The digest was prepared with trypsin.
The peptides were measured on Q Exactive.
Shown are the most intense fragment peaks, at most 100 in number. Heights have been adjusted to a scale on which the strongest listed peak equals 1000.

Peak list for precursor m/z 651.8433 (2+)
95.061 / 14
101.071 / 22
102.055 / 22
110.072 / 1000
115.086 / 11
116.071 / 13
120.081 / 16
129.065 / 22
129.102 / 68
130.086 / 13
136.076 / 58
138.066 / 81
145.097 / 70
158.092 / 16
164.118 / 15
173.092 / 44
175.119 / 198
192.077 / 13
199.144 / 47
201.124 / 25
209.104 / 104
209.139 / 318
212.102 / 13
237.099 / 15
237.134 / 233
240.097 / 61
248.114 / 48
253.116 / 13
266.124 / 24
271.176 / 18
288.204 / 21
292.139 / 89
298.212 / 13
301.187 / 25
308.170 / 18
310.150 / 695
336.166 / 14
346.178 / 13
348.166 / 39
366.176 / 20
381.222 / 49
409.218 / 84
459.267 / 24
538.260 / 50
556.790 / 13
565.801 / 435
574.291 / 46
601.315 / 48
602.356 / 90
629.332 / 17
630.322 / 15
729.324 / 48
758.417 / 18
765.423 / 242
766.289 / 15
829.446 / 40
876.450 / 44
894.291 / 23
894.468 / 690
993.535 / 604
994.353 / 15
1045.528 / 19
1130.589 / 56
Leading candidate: TAHVEYNSLIR
Probability correct: 99%
Could also be: none found
Elemental formula: C57H91N17O18
Calculated mass: 1301.6728 Da
Mass error: -0.6 ppm
Share of listed intensity explained: 86%
Bonds covered: 8 of 10
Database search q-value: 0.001
Observed mass: 1301.672 Da
Marked peaks:
- Imm-E, 102.055
- Imm-H, 110.072
- Imm-Y, 136.076
- a2, 145.097
- y1-NH3, 158.092
- b2, 173.092
- y1, 175.119
- int. SL, 201.124
- int. AH, 209.104
- int. HV-CO, 209.139
- int. HV, 237.134
- y2-NH3, 271.176
- y2, 288.204
- b3-H2O, 292.139
- int. AHV, 308.170
- b3, 310.150
- int. HVE-H2O, 348.166
- int. HVE, 366.176
- a4, 381.222
- b4, 409.218
- b5, 538.260
- y9-H2O++, 556.790
- y9++, 565.801
- y10++, 601.315
- y5, 602.356
- y6, 765.423
- y7-H2O, 876.450
- y7, 894.468
- y8, 993.535
- y9, 1130.589